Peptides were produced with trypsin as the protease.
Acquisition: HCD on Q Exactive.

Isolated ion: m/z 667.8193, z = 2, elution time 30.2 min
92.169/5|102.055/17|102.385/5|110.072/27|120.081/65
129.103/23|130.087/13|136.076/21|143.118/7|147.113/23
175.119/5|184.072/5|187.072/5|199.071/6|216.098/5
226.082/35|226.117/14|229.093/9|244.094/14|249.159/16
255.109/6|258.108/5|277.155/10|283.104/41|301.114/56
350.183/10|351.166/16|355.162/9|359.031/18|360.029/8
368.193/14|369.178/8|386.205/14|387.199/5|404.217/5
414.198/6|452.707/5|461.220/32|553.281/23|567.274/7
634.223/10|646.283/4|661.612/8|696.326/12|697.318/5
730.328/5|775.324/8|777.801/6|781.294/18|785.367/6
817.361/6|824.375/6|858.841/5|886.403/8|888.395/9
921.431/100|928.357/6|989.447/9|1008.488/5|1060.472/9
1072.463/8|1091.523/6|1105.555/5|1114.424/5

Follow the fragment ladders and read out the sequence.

The precursor appears at m/z 667.8193 with charge 2+; its neutral mass is 1333.624 Da.

Starting from water plus a proton (19.018), the y series reads from the C-terminus:
y1 147.113: +128.095 = K
y3 404.217: +257.104 = perhaps A + W, or E + Q (order unknown)
y4 567.274: +163.057 = Y
y5 696.326: +129.052 = E
y6 824.375: +128.049 = Q
y7 921.431: +97.056 = P
y9 1091.523: +170.092 = perhaps A + V, or G + L/I (order unknown)
MH+ minus the last y ion: 243.11 = perhaps D + K, or G + W (order unknown)

In the b series, reading runs from the N-terminus and begins at a proton (1.007):
b2 244.094: +243.087 = perhaps D + Q, or E + N, or G + W (order unknown)
b3 301.114: +57.020 = G
b4 414.198: +113.084 = L/I

The steps fix {243.087}GLPQEY{257.104}K, where a mass stands for residues that they leave open. L is written for L/I.

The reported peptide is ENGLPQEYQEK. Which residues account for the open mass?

243.087: EN, 243.086 by calculation
257.104: QE, 257.101 by calculation
Its calculated mass is 1333.615 Da, and the precursor gives 1333.624.

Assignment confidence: near certain
Annotated peaks:
mz,ion
102.06,a1+
129.10,y1-H2O+
130.09,y1-NH3+
136.08,Imm-Y
147.11,y1+
216.10,a2+
226.08,b2-H2O+
226.12,internal PQ
244.09,b2+
258.11,internal QE
283.10,b3-H2O+
301.11,b3+
355.16,internal PQE
386.21,y3-H2O+
404.22,y3+
414.20,b4+
452.71,y7-NH3++
461.22,y7++
567.27,y4+
646.28,internal PQEYQ
696.33,y5+
775.32,internal PQEYQE
824.38,y6+
921.43,y7+
1091.52,y9+